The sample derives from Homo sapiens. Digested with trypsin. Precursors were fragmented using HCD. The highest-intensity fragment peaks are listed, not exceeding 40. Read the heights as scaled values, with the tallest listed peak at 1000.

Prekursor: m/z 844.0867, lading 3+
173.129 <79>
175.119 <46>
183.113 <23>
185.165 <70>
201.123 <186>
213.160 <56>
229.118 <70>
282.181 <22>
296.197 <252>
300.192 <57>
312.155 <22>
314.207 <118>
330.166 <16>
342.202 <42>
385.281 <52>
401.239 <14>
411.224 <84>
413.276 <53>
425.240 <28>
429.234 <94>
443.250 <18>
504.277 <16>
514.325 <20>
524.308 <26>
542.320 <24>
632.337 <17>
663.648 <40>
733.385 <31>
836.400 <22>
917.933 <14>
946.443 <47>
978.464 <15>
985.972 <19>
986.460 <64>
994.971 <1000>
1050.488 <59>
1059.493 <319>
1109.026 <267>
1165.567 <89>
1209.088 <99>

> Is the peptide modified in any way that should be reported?
No reportable modification.

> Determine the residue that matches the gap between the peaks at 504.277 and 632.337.
gap=128.060; residue=glutamine (Q); residue mass=128.059

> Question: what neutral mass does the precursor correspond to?
In daltons, 2529.238, from (m/z − 1.00728) × 3.

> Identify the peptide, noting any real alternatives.
ISIVEPGYFRTGMTNMTQSLER, high

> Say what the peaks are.
173.13: a2
175.12: y1
183.11: b2-H2O
185.17: int. IV-CO
201.12: b2
213.16: int. IV
229.12: int. VE
282.18: int. SIV-H2O
296.20: b3-H2O
300.19: int. SIV
312.16: int. SLE-H2O
314.21: b3
330.17: int. SLE
342.20: int. IVE
385.28: a4
413.28: b4
429.23: int. SIVE
504.28: y4
514.33: a5
524.31: b5-H2O
542.32: b5
632.34: y5
733.39: y6
836.40: y14^2+
917.93: y15^2+
946.44: y16^2+
978.46: y8
985.97: y17-H2O^2+
986.46: y17-NH3^2+
994.97: y17^2+
1050.49: y18-H2O^2+
1059.49: y18^2+
1109.03: y19^2+
1165.57: y20^2+
1209.09: y21^2+